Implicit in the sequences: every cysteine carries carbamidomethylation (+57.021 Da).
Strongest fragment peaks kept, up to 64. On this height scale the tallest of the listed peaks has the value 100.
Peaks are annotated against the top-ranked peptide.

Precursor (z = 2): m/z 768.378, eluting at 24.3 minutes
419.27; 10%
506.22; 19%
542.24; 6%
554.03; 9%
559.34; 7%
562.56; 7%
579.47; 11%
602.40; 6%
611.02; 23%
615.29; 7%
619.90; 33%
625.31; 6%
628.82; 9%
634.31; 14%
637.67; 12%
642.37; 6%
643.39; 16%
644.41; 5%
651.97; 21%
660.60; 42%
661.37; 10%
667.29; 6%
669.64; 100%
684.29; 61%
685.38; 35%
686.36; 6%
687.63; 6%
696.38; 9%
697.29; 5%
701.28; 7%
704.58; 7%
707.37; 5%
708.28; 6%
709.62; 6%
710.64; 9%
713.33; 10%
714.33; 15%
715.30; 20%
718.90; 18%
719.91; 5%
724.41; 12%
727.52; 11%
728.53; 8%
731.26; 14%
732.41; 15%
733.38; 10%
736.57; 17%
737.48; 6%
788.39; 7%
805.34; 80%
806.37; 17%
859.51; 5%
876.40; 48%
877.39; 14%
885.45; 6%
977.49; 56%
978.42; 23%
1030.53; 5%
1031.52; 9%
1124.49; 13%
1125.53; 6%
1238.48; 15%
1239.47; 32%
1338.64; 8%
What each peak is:
419.27  y4
506.22  y5 +S
634.31  y6 +Q
805.34  y8 +GN
876.40  y9 +A
977.49  y10 +T
1124.49  y11 +M(ox)
1238.48  y12 +N
619.90  y12^2+
669.64  y13^2+ +V
718.90  y14^2+ +V
559.34  b5
731.26  b7 +TA
788.39  b8 +G
1030.53  b10 +NQ
859.51  y9-17
542.24  b5-17
642.37  b6-18
643.39  b6-17
713.33  b7-18
714.33  b7-17
885.45  b9-17
644.41  b6-17 M+1
806.37  y8 M+1
877.39  y9 M+1
978.42  y10 M+1
1125.53  y11 M+1
Proposed peptide: VVVNM(ox)TAGNQSSNAK
Match confidence: 0.99
Alternative assignments: none close
PTMs: oxidation on M5
Molecular formula: C61H106N20O24S
Monoisotopic mass: 1534.7410 Da
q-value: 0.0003
Species: Mesomycoplasma hyopneumoniae
Observed mass: 1534.741 Da

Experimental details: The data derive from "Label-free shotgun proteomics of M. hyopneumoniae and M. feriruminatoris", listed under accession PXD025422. Organisms in this study: Mesomycoplasma hyopneumoniae 232 and Mycoplasma feriruminatoris. Whole-proteome label-free shotgun comparison of a slow-growing mycoplasma (M. hyopneumoniae) and a fast-growing one (M. feriruminatoris) to study proteome features linked to growth rate. Cells of each species were grown in their own medium, lysed with urea or SDS buffer, with two biological replicates per condition and species. Experimental condition: strain: 232; material: cells; medium: Hayflick medium without glucose with 0.5% sodium pyruvate; time: 48 h growth. Digested with trypsin. Spectra from LTQ Orbitrap Velos, fragmentation method CID. Fragment tolerance: 0.5 m/z.